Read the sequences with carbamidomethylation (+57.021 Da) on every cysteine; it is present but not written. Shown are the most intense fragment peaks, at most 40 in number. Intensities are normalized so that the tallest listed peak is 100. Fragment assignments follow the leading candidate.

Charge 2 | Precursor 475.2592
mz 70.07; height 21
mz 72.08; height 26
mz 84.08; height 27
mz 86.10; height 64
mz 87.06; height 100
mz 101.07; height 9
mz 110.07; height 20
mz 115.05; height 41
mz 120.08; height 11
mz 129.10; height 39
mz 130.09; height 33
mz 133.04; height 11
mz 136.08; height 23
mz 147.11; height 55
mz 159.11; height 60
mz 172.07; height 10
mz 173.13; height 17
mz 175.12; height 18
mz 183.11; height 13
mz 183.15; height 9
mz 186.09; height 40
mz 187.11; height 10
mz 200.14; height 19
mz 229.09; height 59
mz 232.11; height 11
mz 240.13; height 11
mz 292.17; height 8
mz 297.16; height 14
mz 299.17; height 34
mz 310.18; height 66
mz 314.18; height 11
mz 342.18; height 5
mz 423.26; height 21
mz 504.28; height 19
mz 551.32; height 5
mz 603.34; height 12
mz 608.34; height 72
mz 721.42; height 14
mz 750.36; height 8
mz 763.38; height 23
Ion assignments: 147.11 y_1 +K, 310.18 y_2 +Y, 423.26 y_3 +I, 551.32 y_4 +Q, 608.34 y_5 +G, 721.42 y_6 +L, 115.05 b_2 +GG, 229.09 b_3 +N, 342.18 b_4 +L, 129.10 y_1-H2O, 130.09 y_1-NH3, 292.17 y_2-H2O, 87.06 a_2, 314.18 a_4, 172.07 int. GN, 186.09 int. GQ, 299.17 int. LGQ, 84.08 immonium K-NH3, 86.10 immonium L/I, 101.07 immonium Q, 136.08 immonium Y
Peptide: GGNLGQIYK
Probability: 99%
Alternatives: -
Mods: none
Formula: C42H68N12O13
Calculated mass: 948.5029 Da
Precursor error: +1.0 ppm
Share of listed intensity explained: 69%
Protein: Arginine kinase (DPMN_045310, A0A9D4I1A3)
Residues: 289-297
Residues the ladder does not order: none

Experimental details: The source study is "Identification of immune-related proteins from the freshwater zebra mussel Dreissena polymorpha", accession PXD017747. Sample species: Dreissena polymorpha. The sample was digested using trypsin. Acquisition instrument: Q Exactive HF.